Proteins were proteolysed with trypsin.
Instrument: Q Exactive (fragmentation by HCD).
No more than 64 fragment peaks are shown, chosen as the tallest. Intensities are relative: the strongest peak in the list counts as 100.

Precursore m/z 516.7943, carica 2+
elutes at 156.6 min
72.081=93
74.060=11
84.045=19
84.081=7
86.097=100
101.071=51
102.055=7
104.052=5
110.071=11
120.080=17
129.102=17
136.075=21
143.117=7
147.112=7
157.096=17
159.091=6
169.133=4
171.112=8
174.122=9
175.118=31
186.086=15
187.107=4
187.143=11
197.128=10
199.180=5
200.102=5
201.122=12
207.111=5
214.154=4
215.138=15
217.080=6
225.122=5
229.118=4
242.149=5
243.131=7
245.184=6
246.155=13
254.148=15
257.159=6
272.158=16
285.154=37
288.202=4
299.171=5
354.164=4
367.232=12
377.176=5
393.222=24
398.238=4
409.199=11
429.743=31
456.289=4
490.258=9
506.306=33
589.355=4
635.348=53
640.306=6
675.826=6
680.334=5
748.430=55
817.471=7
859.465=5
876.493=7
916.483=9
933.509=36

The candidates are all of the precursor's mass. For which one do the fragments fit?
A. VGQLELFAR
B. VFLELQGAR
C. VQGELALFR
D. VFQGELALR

It is A, VGQLELFAR.

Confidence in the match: 0.99
Matched peaks: V immonium at 72.081; E-H2O immonium at 84.045; L/I immonium at 86.097; Q immonium at 101.071; E immonium at 102.055; F immonium at 120.080; a2 at 129.102; b2 at 157.096; y1 at 175.118; internal GQ at 186.086; internal QL-CO at 214.154; internal LE-CO at 215.138; internal LE-H2O at 225.122; internal QL at 242.149; internal LE at 243.131; y2 at 246.155; a3 at 257.159; b3 at 285.154; internal GQL at 299.171; y3 at 393.222; b4 at 398.238; y7-H2O(2+) at 429.743; y4 at 506.306; y5 at 635.348; y6 at 748.430; y7-NH3 at 859.465; y7 at 876.493; y8-NH3 at 916.483; y8 at 933.509